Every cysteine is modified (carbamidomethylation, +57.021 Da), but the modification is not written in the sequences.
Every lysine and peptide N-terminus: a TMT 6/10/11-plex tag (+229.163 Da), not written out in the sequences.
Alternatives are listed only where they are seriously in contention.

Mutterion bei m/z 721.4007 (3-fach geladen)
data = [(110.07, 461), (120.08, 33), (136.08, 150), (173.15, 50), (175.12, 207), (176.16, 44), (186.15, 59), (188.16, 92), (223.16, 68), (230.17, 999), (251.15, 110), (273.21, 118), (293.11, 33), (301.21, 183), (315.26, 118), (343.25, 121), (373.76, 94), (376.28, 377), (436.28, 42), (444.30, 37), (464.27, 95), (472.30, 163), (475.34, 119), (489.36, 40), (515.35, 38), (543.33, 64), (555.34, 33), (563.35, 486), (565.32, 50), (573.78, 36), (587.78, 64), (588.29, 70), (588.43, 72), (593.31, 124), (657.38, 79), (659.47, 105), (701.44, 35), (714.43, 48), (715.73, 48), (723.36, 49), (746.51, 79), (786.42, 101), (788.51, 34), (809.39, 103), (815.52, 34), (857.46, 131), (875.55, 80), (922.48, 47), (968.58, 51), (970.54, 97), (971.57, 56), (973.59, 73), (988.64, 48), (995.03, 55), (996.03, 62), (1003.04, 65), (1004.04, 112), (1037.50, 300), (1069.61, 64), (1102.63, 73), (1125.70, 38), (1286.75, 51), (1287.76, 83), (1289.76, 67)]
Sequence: AYEESLDHLETLKR, probability 99%
Modifications: only the fixed ones
Mass error: +0.8 ppm
Share of listed intensity explained: 59%
Backbone bonds with an ion: 10 of 13
From protein: Myosin-1 (Myh1, Q5SX40)
Location: 1494-1507
Species: Mus musculus
Measured neutral mass: 2161.180 Da
Order not fixed by the main ion series: E4-S5, T11-K13
What each peak is: 110.07 -> immonium H; 136.08 -> immonium Y; 175.12 -> y(1); 223.16 -> int. HL-28; 230.17 -> intact tag; 251.15 -> int. HL; 273.21 -> a(1); 293.11 -> int. YE; 301.21 -> b(1); 373.76 -> y(4)^2; 436.28 -> a(2); 464.27 -> b(2); 515.35 -> y(2)-17; 563.35 -> y(7)^2; 565.32 -> a(3); 587.78 -> b(8)^2; 588.29 -> b(8)^2 13C; 593.31 -> b(3); 701.44 -> int. ETLK; 715.73 -> p-17^3; 746.51 -> y(4); 809.39 -> b(5); 875.55 -> y(5); 922.48 -> b(6); 988.64 -> y(6); 1037.50 -> b(7); 1125.70 -> y(7)

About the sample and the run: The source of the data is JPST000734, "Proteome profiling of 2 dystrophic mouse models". Sample origin: Mus musculus. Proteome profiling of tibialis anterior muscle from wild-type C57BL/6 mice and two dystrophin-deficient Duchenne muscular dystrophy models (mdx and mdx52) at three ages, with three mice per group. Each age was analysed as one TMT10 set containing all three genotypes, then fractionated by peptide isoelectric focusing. Recorded for this sample: strain: C57BL/6 background; material: tibialis anterior muscle; health: mixed: healthy and Duchenne muscular dystrophy models; time: 16 weeks of age; multiplexed genotypes: wild type, mdx, mdx52 (3 mice each); fraction: IEF fraction 71. The proteins were cleaved with trypsin. Spectra from Q Exactive, fragmentation method HCD.